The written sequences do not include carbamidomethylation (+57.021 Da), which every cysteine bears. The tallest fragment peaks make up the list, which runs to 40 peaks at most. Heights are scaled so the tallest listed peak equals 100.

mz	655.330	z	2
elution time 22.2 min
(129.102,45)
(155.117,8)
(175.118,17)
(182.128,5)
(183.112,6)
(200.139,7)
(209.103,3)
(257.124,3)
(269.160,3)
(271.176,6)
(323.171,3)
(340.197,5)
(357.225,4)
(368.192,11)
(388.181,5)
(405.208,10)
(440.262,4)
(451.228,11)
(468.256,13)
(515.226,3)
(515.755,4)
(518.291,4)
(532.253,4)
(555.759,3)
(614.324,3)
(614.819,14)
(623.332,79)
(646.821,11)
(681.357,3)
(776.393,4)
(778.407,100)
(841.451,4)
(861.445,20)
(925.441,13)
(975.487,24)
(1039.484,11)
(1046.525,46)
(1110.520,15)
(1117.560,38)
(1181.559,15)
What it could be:
#1 KAANM[Oxidation]PYITER | 0.99
Modifications: oxidation on M5
Chemical formula: C56H92N16O18S
Explained intensity: 81%
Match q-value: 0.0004
Protein match: Small ribosomal subunit protein uS2 (rpsB, A5FJG9)
Neutral mass: 1308.645 Da
Fragment matches:
y1	175.118
b2-H2O	182.128
b2-NH3	183.112
b2	200.139
int(AAN)	257.124
b3	271.176
b4-NH3	368.192
y3-NH3	388.181
y3	405.208
b5-CH4SO	468.256
b5-NH3	515.226
y4	518.291
b5	532.253
y9(2+)	555.759
precursor-CH4SO(2+)	623.332
precursor-NH3(2+)	646.821
y5	681.357
y6	778.407
b8-CH4SO	841.451
y7-CH4SO	861.445
y7	925.441
y8-CH4SO	975.487
y8	1039.484
y9-CH4SO	1046.525
y9	1110.520
y10-CH4SO	1117.560
y10	1181.559

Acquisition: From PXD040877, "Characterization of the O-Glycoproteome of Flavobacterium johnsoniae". Taxonomy: Flavobacterium johnsoniae UW101. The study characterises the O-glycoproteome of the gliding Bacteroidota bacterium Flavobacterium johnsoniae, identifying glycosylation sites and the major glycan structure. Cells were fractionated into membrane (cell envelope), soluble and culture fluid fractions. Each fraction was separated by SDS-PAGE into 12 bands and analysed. Enzymatic digestion was performed using trypsin. Measured on Orbitrap Fusion Lumos.